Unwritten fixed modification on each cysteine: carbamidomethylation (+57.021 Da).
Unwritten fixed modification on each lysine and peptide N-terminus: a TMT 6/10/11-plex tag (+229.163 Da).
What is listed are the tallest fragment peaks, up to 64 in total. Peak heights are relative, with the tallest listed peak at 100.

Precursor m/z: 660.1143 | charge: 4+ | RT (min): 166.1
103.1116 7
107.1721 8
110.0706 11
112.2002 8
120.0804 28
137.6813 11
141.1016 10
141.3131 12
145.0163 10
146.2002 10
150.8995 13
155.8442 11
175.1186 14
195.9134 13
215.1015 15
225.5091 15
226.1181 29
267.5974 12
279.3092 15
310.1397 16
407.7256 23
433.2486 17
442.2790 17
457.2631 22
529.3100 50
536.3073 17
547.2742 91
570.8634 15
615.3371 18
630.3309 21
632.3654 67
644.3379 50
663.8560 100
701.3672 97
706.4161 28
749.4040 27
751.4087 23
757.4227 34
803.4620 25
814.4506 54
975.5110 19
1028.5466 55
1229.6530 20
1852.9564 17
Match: DDAVALVDVIAPPDFILDSPIGR, probability 99%
Matched intensity: 49%
Cleavages seen: 11 of 22
Observed mass: 2636.428 Da
Residues whose order the peaks leave open: D1-V4, V7-D8, V9-A11, P13-I16, P20-G22
Identified fragments:
- Imm-F, 120.0804
- y1, 175.1186
- internal VD, 215.1015
- internal PPD, 310.1397
- y4, 442.2790
- y5, 529.3100
- b4, 630.3309
- y6, 644.3379
- y12++, 663.8560
- b5, 701.3672
- y7, 757.4227
- b6, 814.4506
- b8, 1028.5466
- y11, 1229.6530

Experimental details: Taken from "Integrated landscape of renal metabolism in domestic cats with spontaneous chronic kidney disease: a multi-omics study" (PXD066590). Taxonomy: Felis catus. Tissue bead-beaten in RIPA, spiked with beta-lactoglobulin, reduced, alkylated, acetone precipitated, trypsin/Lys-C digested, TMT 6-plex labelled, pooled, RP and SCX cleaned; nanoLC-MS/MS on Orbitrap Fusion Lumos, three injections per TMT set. Sample conditions: material: kidney medulla. Cleaved with trypsin. The mass spectrometer used for acquisition was Orbitrap Fusion Lumos.